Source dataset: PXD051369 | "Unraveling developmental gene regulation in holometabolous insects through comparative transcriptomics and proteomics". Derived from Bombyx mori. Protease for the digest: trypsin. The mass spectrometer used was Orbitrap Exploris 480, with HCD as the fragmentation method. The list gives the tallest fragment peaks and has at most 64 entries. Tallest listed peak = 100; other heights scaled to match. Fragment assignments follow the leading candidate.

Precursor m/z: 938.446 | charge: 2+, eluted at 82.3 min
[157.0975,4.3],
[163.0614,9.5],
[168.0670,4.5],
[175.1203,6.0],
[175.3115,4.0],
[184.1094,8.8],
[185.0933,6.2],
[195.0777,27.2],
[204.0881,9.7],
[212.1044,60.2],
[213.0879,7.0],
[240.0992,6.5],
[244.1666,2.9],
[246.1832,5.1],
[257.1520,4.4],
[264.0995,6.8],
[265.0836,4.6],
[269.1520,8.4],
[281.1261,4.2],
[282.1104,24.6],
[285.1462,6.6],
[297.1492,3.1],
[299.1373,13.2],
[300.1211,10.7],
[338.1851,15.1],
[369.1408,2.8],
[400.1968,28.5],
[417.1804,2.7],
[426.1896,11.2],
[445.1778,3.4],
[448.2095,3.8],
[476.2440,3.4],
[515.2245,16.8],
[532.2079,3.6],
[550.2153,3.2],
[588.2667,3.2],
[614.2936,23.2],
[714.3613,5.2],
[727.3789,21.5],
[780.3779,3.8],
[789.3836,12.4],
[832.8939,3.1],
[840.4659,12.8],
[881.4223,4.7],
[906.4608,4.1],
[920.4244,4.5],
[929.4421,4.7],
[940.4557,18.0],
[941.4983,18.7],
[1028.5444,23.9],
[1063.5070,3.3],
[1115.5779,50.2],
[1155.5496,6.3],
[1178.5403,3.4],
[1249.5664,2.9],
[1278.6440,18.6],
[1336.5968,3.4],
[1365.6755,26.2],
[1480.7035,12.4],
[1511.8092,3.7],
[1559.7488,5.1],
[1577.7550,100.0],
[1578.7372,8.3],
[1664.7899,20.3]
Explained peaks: 175.1203 -> y1, 400.1968 -> y4, 515.2245 -> y5, 614.2936 -> y6, 727.3789 -> y7, 840.4659 -> y8, 1028.5444 -> y10, 1115.5779 -> y11, 1278.6440 -> y12, 1365.6755 -> y13, 1480.7035 -> y14, 1577.7550 -> y15, 789.3836 -> y15^2+, 1664.7899 -> y16, 832.8939 -> y16^2+, 881.4223 -> y17^2+, 212.1044 -> b2, 299.1373 -> b3, 1559.7488 -> y15-18, 780.3779 -> y15-18^2+, 195.0777 -> b2-17, 281.1261 -> b3-18, 282.1104 -> b3-17, 184.1094 -> a2, 929.4421 -> prec-18^2+, 157.0975 -> internal-PS-28, 185.0933 -> internal-PS, 213.0879 -> internal-PD, 300.1211 -> internal-SPD, 550.2153 -> internal-PDSYS
Peptide call: NPSPDSYSSTLIVDAD(-h2o)GR
Reliability: 85%
Next best: anything else 15%
Theoretical neutral mass: 1874.8646 Da; Explained intensity: 73%; Bonds covered: 14 of 17; Observed mass: 1874.877 Da; Order not shown by the fragments: S9-T10, A15-G17